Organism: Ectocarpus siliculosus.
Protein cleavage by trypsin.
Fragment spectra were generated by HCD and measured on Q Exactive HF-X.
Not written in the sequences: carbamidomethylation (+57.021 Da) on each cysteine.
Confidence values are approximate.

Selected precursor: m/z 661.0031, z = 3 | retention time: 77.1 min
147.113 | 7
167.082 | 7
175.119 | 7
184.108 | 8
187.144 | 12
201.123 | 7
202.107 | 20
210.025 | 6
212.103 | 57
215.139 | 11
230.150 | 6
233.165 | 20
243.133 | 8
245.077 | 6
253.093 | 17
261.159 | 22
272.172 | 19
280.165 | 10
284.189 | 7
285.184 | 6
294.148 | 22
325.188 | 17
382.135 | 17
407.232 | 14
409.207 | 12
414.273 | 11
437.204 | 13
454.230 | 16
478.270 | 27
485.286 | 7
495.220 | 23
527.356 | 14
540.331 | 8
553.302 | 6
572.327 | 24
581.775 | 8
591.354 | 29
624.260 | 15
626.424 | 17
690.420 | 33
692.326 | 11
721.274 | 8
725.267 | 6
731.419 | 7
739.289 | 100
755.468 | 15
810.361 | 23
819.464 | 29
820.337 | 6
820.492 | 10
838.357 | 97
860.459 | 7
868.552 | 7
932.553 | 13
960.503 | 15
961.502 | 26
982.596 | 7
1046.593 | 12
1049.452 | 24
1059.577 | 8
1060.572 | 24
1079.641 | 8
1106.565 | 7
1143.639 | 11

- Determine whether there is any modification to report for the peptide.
  Yes, it carries oxidation on M16.

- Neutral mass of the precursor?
  Taking the proton mass 1.00728 off the m/z and then multiplying by 3 gives 1979.987 Da.

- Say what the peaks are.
  y1 at 147.113, internal-PN-CO at 184.108, internal-PN at 212.103, internal-EI-CO at 215.139, y2-CH4SO at 230.150, internal-EI at 243.133, internal-DE at 245.077, b2 at 253.093, y2 at 294.148, internal-PNL at 325.188, b3 at 382.135, y3 at 407.232, y4-CH4SO at 414.273, internal-PNLE at 454.230, y4 at 478.270, b4 at 495.220, y5-CH4SO at 527.356, internal-PNLEV at 553.302, y10++ at 572.327, b10++ at 581.775, y5 at 591.354, b5 at 624.260, y6-CH4SO at 626.424, y6 at 690.420, b6-H2O at 721.274, b6 at 739.289, y7-CH4SO at 755.468, a7 at 810.361, y7 at 819.464, b7 at 838.357, y8-CH4SO at 868.552, y8 at 932.553, y9-CH4SO at 982.596, y9 at 1046.593, b9 at 1049.452, y10-CH4SO at 1079.641, y10 at 1143.639

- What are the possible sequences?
  HDEIEDVPNLEVLALM[Oxidation]K [0.99]

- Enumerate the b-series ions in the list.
  b2, b3, b4, b5, b6, b7, b9 and b10.

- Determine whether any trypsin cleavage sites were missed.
  No site was missed.